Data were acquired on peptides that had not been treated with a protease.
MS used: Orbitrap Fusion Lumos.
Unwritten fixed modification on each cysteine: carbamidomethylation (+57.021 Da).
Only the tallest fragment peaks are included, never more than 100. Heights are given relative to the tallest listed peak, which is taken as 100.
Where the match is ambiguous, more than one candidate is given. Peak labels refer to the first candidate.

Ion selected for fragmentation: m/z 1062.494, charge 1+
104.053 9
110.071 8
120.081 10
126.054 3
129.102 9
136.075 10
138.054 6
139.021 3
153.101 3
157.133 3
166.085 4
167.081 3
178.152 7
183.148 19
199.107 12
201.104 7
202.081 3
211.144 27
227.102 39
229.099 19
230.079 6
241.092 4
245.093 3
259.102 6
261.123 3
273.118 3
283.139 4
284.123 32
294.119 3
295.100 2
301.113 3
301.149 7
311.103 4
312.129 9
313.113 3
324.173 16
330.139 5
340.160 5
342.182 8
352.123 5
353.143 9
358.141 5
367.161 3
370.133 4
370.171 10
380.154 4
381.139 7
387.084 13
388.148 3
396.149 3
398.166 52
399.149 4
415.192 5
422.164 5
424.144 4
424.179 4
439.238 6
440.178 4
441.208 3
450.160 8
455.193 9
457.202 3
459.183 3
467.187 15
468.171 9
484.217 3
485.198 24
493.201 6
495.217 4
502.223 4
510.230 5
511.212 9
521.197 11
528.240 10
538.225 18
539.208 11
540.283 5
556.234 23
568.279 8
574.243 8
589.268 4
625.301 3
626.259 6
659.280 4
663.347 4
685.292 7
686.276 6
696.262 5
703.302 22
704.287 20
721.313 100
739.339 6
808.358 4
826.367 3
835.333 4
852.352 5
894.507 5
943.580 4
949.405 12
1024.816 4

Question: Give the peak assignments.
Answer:
104.053: Imm-M
120.081: Imm-F
166.085: y1
183.148: a2
211.144: b2
241.092: GNS-H2O internal
259.102: GNS internal
273.118: NSA internal
284.123: PEG internal
301.113: EGN internal
330.139: GNSA internal
342.182: b3
358.141: MPE internal
388.148: EGNS internal
398.166: PEGN internal
439.238: b4
455.193: PMPE internal
485.198: PEGNS internal
495.217: y5
540.283: a5
556.234: PEGNSA internal
568.279: b5
625.301: b6
626.259: PMPEGN internal
703.302: y7-H2O
704.287: y7-NH3
721.313: y7
739.339: b7
808.358: b8-H2O
826.367: b8
835.333: y8-NH3
852.352: y8
949.405: y9

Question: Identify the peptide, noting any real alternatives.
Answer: LPMPEGNSAF - 0.99